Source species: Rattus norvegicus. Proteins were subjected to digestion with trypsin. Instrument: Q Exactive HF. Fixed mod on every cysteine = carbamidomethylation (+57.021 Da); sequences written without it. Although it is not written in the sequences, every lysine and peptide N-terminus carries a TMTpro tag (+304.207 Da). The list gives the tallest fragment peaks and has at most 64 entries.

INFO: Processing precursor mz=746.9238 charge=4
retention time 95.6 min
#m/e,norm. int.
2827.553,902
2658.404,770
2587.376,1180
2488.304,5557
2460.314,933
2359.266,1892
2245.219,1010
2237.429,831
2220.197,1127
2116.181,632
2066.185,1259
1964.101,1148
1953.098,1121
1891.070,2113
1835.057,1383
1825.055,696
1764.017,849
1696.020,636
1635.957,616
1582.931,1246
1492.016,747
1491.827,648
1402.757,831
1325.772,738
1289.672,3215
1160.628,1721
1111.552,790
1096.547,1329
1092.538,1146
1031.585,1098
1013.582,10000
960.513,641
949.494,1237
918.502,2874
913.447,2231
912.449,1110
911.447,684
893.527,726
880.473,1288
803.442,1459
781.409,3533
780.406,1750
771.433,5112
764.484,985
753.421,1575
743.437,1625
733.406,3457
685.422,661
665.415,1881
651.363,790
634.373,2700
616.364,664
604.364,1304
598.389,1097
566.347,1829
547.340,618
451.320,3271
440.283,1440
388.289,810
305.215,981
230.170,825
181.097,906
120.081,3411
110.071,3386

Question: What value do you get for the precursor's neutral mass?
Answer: 2983.666 Da = 4 × (m/z − 1.00728).

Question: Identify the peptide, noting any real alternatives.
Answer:
1. ELSHFLEEIKEQEVVDK [0.99]

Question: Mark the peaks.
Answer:
m/z 451.320: y1
m/z 566.347: y2
m/z 665.415: y3
m/z 764.484: y4
m/z 893.527: y5
m/z 1582.931: y8
m/z 1696.020: y9
m/z 1825.055: y10
m/z 547.340: b2
m/z 634.373: b3
m/z 771.433: b4
m/z 918.502: b5
m/z 1031.585: b6
m/z 1160.628: b7
m/z 1289.672: b8
m/z 1402.757: b9
m/z 1835.057: b10
m/z 1964.101: b11
m/z 616.364: b3-H2O
m/z 753.421: b4-H2O
m/z 1013.582: b6-H2O
m/z 743.437: a4
m/z 110.071: imm H
m/z 120.081: imm F
m/z 305.215: whole tag